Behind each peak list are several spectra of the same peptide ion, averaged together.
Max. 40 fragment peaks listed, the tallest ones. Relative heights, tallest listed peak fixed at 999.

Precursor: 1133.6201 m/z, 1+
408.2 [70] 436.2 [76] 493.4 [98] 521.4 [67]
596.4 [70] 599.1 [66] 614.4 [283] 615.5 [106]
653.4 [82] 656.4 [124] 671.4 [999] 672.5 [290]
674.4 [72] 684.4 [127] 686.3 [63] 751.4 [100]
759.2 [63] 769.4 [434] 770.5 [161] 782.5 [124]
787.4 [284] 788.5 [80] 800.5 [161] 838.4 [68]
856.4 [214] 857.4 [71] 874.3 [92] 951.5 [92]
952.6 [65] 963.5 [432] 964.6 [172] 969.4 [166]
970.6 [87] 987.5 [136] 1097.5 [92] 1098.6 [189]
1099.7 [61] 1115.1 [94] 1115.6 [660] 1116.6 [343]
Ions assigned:
614.4	y6
671.4	y7 +G
800.5	y8 +E
963.5	y9 +Y
787.4	b8
874.3	b9 +S
987.5	b10 +I
653.4	y7-18
782.5	y8-18
656.4	b7-18
769.4	b8-18
856.4	b9-18
969.4	b10-18
1115.6	prec-18
615.5	y6 13C
672.5	y7 13C
770.5	b8-18 13C
788.5	b8 13C
857.4	b9-18 13C
964.6	y9 13C
970.6	b10-18 13C
Ranked matches: {"GIYEGPGISIK": "near certain"}
Mods: none | Elemental formula: C52H84N12O16 | Theoretical neutral mass: 1132.6128 Da | Matched intensity: 73% | Bonds covered: 7 of 10 | Taxon: Escherichia coli | Order not shown by the fragments: G1-I2, P6-I8

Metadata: The origin of the sample is Escherichia coli. Fragmentation: CID. Expect fragment mass errors of up to 0.5 m/z.